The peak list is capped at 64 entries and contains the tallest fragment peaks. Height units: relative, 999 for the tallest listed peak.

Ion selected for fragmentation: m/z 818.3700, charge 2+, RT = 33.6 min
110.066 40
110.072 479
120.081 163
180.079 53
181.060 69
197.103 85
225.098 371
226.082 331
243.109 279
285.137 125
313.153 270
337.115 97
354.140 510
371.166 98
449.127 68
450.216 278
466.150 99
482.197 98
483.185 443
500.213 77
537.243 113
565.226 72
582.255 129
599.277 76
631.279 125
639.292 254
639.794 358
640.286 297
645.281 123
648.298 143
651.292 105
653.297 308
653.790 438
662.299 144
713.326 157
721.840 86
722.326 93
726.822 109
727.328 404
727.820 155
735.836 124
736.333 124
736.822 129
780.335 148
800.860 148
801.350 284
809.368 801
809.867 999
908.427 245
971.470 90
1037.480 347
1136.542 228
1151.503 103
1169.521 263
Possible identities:
#1 QNQEVEKENSHFF (confidence 99%)
Monoisotopic mass: 1634.7325 Da
Source protein: Tubulin-specific chaperone C (TBCC, Q15814)
Protein positions: 48-60
Measured neutral mass: 1634.725 Da
Stretches of unproven order: Q1-N2
Fragment matches: 809.867 = precursor-NH3++; 809.368 = precursor-H2O++; 354.140 = b3-NH3; 110.072 = Imm-H; 483.185 = b4-NH3; 653.790 = b11-NH3++; 727.328 = b12-NH3++; 225.098 = b2-H2O; 1037.480 = y8; 226.082 = b2-NH3; 653.297 = b11-H2O++; 243.109 = b2; 450.216 = y3; 313.153 = y2; 1169.521 = b10-NH3; 908.427 = y7; 1136.542 = y9; 120.081 = Imm-F; 780.335 = y6; 662.299 = b11++; 582.255 = b5-NH3; 285.137 = int HF; 736.333 = b12++ isotope; 735.836 = b12++; 537.243 = y4; 726.822 = b12-H2O++; 651.292 = y5; 482.197 = b4-H2O; 371.166 = b3; 500.213 = b4; 599.277 = b5

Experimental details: Sample: Homo sapiens. The method of fragmentation was HCD.